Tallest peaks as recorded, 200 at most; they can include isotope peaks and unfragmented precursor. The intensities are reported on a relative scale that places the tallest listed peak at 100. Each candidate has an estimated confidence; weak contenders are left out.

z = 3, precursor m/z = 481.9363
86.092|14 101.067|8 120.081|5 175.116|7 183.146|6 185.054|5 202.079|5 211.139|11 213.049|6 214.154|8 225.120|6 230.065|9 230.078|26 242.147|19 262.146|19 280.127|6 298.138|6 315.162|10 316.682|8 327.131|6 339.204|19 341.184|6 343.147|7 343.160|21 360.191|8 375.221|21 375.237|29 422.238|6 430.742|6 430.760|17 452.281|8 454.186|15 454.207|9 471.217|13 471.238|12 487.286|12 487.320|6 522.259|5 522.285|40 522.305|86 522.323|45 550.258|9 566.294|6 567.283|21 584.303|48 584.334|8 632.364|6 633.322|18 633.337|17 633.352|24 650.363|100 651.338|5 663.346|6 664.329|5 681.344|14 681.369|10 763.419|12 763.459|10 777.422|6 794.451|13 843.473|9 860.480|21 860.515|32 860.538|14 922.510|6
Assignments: 650.363: y5; 522.305: y4; 584.303: b5; 860.515: y7; 375.237: y3; 230.078: b2; 567.283: b5-NH3; 343.160: b3; 262.146: y2; 339.204: internal QLP; 430.760: y7++; 633.337: y5-NH3; 454.186: b4-NH3; 471.217: b4; 794.451: b7; 487.286: y8++; 681.369: b6; 315.162: a3; 763.459: y6; 843.473: y7-NH3; 316.682: y5-H2O++; 175.116: y1; 663.346: b6-H2O; 213.049: b2-NH3; 566.294: b5-H2O; 632.364: y5-H2O; 777.422: b7-NH3; 422.238: y7-NH3++; 922.510: b8; 664.329: b6-NH3; 120.081: imm. F; 202.079: a2
Call: DNLQLPLQFLSR
Conf.: high, 99%
Modified residues: none
Monoisotopic mass: 1442.7882 Da
Precursor error: -0.8 ppm
Share of listed intensity explained: 60%
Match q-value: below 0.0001
Protein match: NPC intracellular cholesterol transporter 1 (NPC1, O15118)
Protein's organism: Homo sapiens
Measured neutral mass: 1442.787 Da
Order not fixed by the main ion series: D1-N2

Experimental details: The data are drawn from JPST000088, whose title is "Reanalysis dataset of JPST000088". Derived from Homo sapiens. Proteolysis was carried out with trypsin. Acquired on TripleTOF 5600.